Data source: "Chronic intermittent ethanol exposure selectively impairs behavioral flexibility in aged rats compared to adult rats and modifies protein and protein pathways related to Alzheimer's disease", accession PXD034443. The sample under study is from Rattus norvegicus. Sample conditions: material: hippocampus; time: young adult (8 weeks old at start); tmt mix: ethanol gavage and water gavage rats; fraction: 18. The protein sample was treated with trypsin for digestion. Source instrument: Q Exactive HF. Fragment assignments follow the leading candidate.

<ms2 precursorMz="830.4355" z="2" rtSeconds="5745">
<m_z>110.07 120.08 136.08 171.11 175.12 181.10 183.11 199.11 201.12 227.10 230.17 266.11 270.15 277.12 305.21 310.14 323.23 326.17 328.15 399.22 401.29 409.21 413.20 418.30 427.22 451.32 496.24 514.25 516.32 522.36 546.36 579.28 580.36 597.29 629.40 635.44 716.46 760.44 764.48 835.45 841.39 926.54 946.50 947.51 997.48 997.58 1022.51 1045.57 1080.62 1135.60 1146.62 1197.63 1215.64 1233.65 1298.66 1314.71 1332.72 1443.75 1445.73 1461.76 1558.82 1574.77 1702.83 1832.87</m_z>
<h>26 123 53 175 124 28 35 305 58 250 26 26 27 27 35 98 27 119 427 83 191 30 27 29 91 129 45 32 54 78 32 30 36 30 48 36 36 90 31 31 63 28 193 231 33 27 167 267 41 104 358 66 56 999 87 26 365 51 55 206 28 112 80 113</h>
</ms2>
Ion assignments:
171.11 → a2
175.12 → y1
181.10 → b2-18
183.11 → TV-18 internal
199.11 → b2
201.12 → TV internal
227.10 → PE internal
310.14 → b3-18
326.17 → PEV internal
328.15 → b3
399.22 → a4
401.29 → y3
409.21 → b4-18
413.20 → PEVS internal
427.22 → b4
496.24 → b5-18
514.25 → b5
516.32 → y4
597.29 → b6-18
629.40 → y5
760.44 → y6
946.50 → y8
947.51 → y8 13C
1045.57 → y9
1146.62 → y10
1215.64 → y11-18
1233.65 → y11
1314.71 → y12-18
1332.72 → y12
1443.75 → y13-18
1461.76 → y13
1558.82 → y14
Proposed peptide: TPEVSTVDAMLDLIR [0.99]
Modified residues: none
Molecular formula: C71H122N18O25S
Calculated mass: 1658.8549 Da
Explained intensity: 74%
Bond coverage: 12 of 14
From protein: Excitatory amino acid transporter 3 (Slc1a1, P51907)
Residues: 133-147
Neutral mass: 1658.856 Da
Order taken from the database: D8-A9